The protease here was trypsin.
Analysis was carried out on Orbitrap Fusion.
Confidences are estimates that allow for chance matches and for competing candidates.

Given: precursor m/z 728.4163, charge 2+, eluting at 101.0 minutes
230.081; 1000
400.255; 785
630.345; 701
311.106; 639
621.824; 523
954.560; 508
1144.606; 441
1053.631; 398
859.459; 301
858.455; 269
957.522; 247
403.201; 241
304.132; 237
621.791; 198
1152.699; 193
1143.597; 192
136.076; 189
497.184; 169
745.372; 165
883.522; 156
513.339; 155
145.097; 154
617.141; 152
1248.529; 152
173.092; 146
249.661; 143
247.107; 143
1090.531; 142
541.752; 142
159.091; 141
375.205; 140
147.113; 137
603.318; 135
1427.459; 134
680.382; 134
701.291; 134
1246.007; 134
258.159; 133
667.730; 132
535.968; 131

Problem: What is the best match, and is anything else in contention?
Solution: TAMVVAEQLLPGVK
Confidence in the match: 99%

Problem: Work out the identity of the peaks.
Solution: 145.097 [a2]; 147.113 [y1]; 173.092 [b2]; 304.132 [b3]; 375.205 [a4]; 400.255 [y4]; 403.201 [b4]; 513.339 [y5]; 883.522 [y8]; 954.560 [y9]; 1053.631 [y10]; 1152.699 [y11]

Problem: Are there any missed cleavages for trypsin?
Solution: No.